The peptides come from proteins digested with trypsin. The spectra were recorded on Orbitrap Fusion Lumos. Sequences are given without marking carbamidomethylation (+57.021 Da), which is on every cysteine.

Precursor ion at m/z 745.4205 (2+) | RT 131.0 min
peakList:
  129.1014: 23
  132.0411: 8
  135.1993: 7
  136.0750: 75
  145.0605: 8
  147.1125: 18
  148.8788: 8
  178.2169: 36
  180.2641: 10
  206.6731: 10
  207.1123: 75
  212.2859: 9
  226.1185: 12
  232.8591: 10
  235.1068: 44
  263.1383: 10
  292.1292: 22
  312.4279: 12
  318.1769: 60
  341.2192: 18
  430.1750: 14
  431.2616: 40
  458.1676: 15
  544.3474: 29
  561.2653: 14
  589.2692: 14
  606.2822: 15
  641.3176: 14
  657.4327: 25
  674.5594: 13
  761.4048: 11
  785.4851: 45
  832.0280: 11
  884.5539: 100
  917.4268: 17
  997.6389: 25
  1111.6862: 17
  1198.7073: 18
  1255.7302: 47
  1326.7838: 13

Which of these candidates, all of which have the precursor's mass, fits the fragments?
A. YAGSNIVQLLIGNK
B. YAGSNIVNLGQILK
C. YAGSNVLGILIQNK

It's A: YAGSNIVQLLIGNK. b and y ions matched: 15 for A, 11 for B and 9 for C.

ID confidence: confident, 99%
Peak assignments: 147.1125 [y1] | 318.1769 [y3] | 431.2616 [y4] | 544.3474 [y5] | 657.4327 [y6] | 785.4851 [y7] | 884.5539 [y8] | 997.6389 [y9] | 1111.6862 [y10] | 1198.7073 [y11] | 1255.7302 [y12] | 1326.7838 [y13] | 235.1068 [b2] | 292.1292 [b3] | 606.2822 [b6] | 129.1014 [y1-H2O] | 589.2692 [b6-NH3] | 207.1123 [a2] | 145.0605 [int. GS] | 341.2192 [int. IVQ] | 136.0750 [immonium Y]